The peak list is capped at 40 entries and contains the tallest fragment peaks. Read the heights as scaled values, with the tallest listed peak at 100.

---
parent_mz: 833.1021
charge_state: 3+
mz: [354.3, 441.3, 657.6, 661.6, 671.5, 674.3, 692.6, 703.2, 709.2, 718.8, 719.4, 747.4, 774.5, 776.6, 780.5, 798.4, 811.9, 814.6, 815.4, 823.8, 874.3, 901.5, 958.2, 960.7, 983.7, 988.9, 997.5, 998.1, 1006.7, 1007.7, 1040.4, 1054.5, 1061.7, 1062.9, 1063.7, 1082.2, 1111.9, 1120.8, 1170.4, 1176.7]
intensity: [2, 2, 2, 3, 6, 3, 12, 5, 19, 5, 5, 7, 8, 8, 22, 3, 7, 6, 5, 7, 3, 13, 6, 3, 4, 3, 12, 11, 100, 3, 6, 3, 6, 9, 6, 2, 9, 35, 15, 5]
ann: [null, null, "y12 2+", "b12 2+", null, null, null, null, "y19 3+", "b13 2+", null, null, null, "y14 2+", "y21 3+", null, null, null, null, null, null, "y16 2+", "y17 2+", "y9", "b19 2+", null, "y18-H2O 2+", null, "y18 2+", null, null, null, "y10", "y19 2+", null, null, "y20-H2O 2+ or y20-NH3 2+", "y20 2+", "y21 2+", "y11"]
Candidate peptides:
1) SAVDLPIHLHTHDTSGNGLLTYK[Label:13C(6)15N(2)] (almost certain)
Modifications: a heavy SILAC label on K23
Formula: C104[13C]6H173N29[15N]2O35
Precursor error: -0.3 ppm
Share of listed intensity explained: 70%
Backbone bonds with an ion: 12 of 22
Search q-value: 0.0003
Organism: Staphylococcus aureus
Stretches of unproven order: S1-A2, H8-L9, H10-T11, S15-L19, L20-K23

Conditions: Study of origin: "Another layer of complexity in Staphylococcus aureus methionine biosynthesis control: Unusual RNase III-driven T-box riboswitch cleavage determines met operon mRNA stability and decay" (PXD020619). Sampled organism(s): Staphylococcus aureus subsp. aureus str. Newman. Experimental condition: strain: Newman; material: cells; medium: chemically defined medium without methionine; treatment: methionine addition after methionine deprivation; dose: 10 mM methionine. Peptides were produced with trypsin as the protease. Fragments were measured at unit resolution, so match them within 0.5 m/z.